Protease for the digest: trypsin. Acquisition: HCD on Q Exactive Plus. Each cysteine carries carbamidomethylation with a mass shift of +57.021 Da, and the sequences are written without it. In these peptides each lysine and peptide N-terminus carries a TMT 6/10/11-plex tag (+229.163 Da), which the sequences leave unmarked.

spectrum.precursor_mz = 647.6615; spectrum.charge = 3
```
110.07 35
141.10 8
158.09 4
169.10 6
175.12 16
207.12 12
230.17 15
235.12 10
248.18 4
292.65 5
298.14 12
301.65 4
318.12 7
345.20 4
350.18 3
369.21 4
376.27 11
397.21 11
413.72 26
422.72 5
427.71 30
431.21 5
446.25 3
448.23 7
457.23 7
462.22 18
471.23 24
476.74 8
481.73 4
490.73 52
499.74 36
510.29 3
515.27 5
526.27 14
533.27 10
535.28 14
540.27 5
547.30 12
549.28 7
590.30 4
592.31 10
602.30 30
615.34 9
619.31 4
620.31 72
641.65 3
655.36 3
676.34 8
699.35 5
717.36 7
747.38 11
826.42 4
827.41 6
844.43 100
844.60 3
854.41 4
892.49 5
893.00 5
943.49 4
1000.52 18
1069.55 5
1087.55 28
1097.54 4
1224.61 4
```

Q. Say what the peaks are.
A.
175.12 y1 +R
448.23 y3 +LC
547.30 y4 +V
676.34 y5 +E
747.38 y6 +A
844.43 y7 +P
422.72 y7^2
943.49 y8 +V
1000.52 y9 +G
1087.55 y10 +S
1224.61 y11 +H
345.20 b1 +D
446.25 b2 +T
533.27 b3 +S
620.31 b4 +S
717.36 b5 +P
854.41 b6 +H
427.71 b6^2
471.23 b7^2 +S
499.74 b8^2 +G
1097.54 b9 +V
549.28 b9^2
158.09 y1-NH3
318.12 y2-NH3
431.21 y3-NH3
826.42 y7-H2O
827.41 y7-NH3
413.72 y7-H2O^2
1069.55 y10-H2O
535.28 y10-H2O^2
515.27 b3-H2O
602.30 b4-H2O
699.35 b5-H2O
462.22 b7-H2O^2
490.73 b8-H2O^2
540.27 b9-H2O^2
641.65 precursor-H2O^3
141.10 PA-CO internal
169.10 PA internal
207.12 PH-CO internal
235.12 PH internal
298.14 PAE internal
397.21 VPAE internal
510.29 PAEVL internal
110.07 immonium H
230.17 intact tag

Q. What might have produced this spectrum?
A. DTSSPHSGVPAEVLCR - 0.99

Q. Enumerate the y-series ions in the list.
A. y1, y3, y4, y5, y6, y7, y8, y9, y10 and y11.